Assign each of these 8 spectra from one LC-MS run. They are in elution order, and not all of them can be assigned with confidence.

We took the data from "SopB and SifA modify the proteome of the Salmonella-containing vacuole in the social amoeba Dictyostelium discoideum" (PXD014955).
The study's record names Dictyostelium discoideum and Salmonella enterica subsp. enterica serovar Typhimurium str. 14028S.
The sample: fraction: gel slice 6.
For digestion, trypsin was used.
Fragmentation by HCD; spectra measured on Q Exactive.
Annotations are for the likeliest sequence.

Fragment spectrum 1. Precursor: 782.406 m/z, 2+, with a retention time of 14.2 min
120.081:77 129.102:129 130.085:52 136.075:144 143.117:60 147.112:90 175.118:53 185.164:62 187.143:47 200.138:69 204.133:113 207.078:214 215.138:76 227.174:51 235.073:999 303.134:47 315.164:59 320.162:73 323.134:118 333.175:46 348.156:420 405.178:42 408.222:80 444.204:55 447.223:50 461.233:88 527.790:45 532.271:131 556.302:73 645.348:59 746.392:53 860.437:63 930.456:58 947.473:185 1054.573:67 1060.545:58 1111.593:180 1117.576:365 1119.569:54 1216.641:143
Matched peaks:
  147.112 y1 +K
  204.133 y2 +G
  333.175 y3 +E
  461.233 y4 +Q
  532.271 y5 +A
  645.348 y6 +L
  746.392 y7 +T
  860.437 y8 +N
  947.473 y9 +S
  1060.545 y10 +L
  1117.576 y11 +G
  1216.641 y12 +V
  235.073 b2 +M(diox)A
  348.156 b3 +L
  447.223 b4 +V
  129.102 y1-18
  130.085 y1-17
  315.164 y3-18
  444.204 y4-17
  930.456 y9-17
  207.078 a2
  320.162 a3
  187.143 internal-TL-28
  215.138 internal-TL
Peptide call: M(diox)ALVGLSNTLAQEGK, probability 85%
Modified residues: dioxidation on M1; Explained intensity: 75%

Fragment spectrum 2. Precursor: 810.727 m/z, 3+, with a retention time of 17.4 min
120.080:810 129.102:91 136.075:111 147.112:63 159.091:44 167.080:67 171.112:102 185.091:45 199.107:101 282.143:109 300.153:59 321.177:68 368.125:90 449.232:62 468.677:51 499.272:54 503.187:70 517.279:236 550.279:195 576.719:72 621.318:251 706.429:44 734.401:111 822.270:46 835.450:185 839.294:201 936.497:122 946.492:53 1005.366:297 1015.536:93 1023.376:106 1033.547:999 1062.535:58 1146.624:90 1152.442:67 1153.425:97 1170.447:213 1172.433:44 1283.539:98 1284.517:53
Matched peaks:
  147.112 y1 +K
  321.177 y3 +SS
  449.232 y4 +Q
  550.279 y5 +T
  621.318 y6 +A
  734.401 y7 +I
  835.450 y8 +T
  936.497 y9 +T
  1033.547 y10 +P
  517.279 y10(2+)
  1146.624 y11 +I
  368.125 b3 +M(ox)GY
  839.294 b8
  1023.376 b10 +PS
  1170.447 b11 +F
  1283.539 b12 +I
  129.102 y1-18
  1015.536 y10-18
  822.270 b8-17
  1005.366 b10-18
  1152.442 b11-18
  1153.425 b11-17
  167.080 internal-PS-18
  171.112 internal-PT-28
  185.091 internal-PS
  199.107 internal-PT
  282.143 internal-PTT-18
  300.153 internal-PTT
  120.080 imm. F
  136.075 imm. Y
Peptide call: M(ox)GYAGNNDPSFIIPTTIATQSSK with an M+1 precursor, probability 99%
Modified residues: oxidation on M1; Explained intensity: 91%

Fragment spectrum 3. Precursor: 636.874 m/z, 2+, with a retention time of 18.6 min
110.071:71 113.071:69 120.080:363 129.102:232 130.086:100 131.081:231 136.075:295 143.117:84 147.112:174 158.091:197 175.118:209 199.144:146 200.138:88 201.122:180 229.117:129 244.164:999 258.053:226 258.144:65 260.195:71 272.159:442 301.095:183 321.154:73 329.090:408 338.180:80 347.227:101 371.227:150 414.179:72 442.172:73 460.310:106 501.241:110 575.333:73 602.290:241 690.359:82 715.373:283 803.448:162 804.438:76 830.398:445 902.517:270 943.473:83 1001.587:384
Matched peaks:
  147.112 y1 +K
  260.195 y2 +I
  347.227 y3 +S
  460.310 y4 +L
  575.333 y5 +D
  690.359 y6 +D
  803.448 y7 +L
  902.517 y8 +V
  1001.587 y9 +V
  272.159 b2 +(cam)-TL
  371.227 b3 +V
  129.102 y1-18
  130.086 y1-17
  131.081 a1
  244.164 a2
  199.144 internal-VV
  201.122 internal-LS
  229.117 internal-LD
Peptide call: (cam)-TLVVLDDLSIK, probability 50%

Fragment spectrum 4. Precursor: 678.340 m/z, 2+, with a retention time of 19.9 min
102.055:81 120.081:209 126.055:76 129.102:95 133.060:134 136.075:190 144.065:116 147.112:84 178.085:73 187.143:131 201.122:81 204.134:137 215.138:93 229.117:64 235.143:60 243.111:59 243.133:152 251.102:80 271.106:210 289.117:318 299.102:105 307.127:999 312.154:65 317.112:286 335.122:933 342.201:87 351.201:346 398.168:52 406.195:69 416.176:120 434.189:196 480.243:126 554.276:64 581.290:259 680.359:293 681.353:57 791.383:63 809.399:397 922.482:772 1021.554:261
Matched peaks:
  147.112 y1 +K
  204.134 y2 +G
  351.201 y3 +F
  480.243 y4 +E
  581.290 y5 +T
  680.359 y6 +V
  809.399 y7 +E
  922.482 y8 +L
  1021.554 y9 +V
  335.122 b2 +(ac)-EY
  434.189 b3 +V
  129.102 y1-18
  791.383 y7-18
  317.112 b2-18
  416.176 b3-18
  144.065 a1
  307.127 a2
  406.195 a3
  201.122 internal-VT
  215.138 internal-LE-28
  229.117 internal-EV
  243.133 internal-LE
  342.201 internal-VLE
  102.055 imm. E
  120.081 imm. F
  136.075 imm. Y
Peptide call: (ac)-EYVLEVTEFGK, probability 80%

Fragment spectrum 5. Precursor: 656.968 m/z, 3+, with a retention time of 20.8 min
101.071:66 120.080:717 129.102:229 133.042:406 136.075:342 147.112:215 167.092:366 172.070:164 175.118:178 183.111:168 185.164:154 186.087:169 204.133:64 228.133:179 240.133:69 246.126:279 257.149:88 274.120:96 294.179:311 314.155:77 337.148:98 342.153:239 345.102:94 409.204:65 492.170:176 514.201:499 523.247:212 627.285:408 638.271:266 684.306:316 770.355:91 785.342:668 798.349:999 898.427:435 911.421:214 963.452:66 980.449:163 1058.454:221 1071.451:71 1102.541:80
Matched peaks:
  147.112 y1 +K
  294.179 y2 +F
  409.204 y3 +D
  523.247 y4 +N
  638.271 y5 +D
  785.342 y6 +F
  898.427 y7 +I
  1058.454 y8 +C(cam)
  342.153 b2 +H(cam)F
  514.201 b4 +GD
  627.285 b5 +L
  684.306 b6 +G
  798.349 b7 +N
  911.421 b8 +L
  1071.451 b9 +C(cam)
  129.102 y1-18
  167.092 a1
  314.155 a2
  770.355 a7
  172.070 internal-GN
  228.133 internal-NL
  246.126 internal-LC(cam)-28
  274.120 internal-LC(cam)
  345.102 internal-DND
  492.170 internal-FDND
  120.080 imm. F
  133.042 imm. C(cam)
Peptide call: H(cam)FGDLGNLC(cam)IFDNDFK, probability 40%; else (cam)-HFGDLGNLC(cam)IFDNDFK, probability 30%
Positional isomers that this scan does not fully resolve.

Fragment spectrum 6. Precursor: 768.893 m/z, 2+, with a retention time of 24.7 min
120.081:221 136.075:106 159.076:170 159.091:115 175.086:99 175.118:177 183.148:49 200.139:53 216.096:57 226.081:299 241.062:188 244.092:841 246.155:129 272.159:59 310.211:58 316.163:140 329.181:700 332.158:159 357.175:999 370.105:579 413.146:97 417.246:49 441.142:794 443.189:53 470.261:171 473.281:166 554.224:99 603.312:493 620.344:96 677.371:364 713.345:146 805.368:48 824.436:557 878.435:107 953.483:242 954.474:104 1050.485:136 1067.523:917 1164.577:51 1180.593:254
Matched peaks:
  175.118 y1 +R
  246.155 y2 +A
  473.281 y4 +NL
  620.344 y5 +F
  677.371 y6 +G
  824.436 y7 +F
  953.483 y8 +E
  1067.523 y9 +N
  244.092 b2 +(fo)-TN
  357.175 b3 +L
  470.261 b4 +I
  713.345 b6 +NE
  226.081 b2-18
  216.096 a2
  329.181 a3
  120.081 imm. F
Peptide call: (fo)-TNLINEFGFNLAR, probability 90%
Modified residues: formylation on the N-terminus; Explained intensity: 60%

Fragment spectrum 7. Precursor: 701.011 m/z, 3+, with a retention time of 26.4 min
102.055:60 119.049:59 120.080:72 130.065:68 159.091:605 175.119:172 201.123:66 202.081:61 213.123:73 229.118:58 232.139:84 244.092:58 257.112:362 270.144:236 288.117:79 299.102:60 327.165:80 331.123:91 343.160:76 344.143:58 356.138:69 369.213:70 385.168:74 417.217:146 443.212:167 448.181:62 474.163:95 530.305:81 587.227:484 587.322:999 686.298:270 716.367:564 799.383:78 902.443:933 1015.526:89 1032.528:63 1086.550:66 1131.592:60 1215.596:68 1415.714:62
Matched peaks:
  175.119 y1 +R
  232.139 y2 +G
  417.217 y4 +NA
  530.305 y5 +L
  587.322 y6 +G
  716.367 y7 +E
  902.443 y8 +W
  1015.526 y9 +I
  1086.550 y10 +A
  1215.596 y11 +E
  1415.714 y13 +LS
  257.112 b2 +(fo)-EV
  344.143 b3 +S
  587.227 b5 +NE
  686.298 b6 +V
  799.383 b7 +L
  443.212 y8-17(2+)
  229.118 a2
  201.123 internal-LS
  202.081 internal-SN
  244.092 internal-NE
  288.117 internal-SEA
  331.123 internal-SNE
  343.160 internal-NEV
  102.055 imm. E
  159.091 imm. W
Peptide call: (fo)-EVSNEVLSEAIWEGLNAGR, probability 85%
Modified residues: formylation on the N-terminus; Explained intensity: 84%

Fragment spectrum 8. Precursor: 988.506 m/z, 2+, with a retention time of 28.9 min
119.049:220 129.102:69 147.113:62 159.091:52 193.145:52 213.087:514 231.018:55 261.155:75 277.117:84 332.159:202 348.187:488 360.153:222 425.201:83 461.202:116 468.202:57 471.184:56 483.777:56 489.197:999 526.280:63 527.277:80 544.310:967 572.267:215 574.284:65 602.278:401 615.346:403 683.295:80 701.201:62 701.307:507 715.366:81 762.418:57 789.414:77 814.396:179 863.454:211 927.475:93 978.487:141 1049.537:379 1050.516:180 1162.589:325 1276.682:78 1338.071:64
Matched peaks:
  147.113 y1 +K
  261.155 y2 +N
  348.187 y3 +S
  544.310 y5 +PV
  615.346 y6 +A
  762.418 y7 +F
  863.454 y8 +T
  978.487 y9 +D
  1049.537 y10 +A
  1162.589 y11 +L
  425.201 b4
  572.267 b5 +F
  701.307 b6 +E
  814.396 b7 +I
  927.475 b8 +L
  129.102 y1-18
  527.277 y5-17
  683.295 b6-18
  213.087 internal-PD
  277.117 internal-FE
  360.153 internal-PDF
  489.197 internal-PDFE
  602.278 internal-PDFEI
  715.366 internal-PDFEIL
Peptide call: (fo)-LAPDFEILADTFAPVSNK, probability 85%
Modified residues: formylation on the N-terminus; Explained intensity: 82%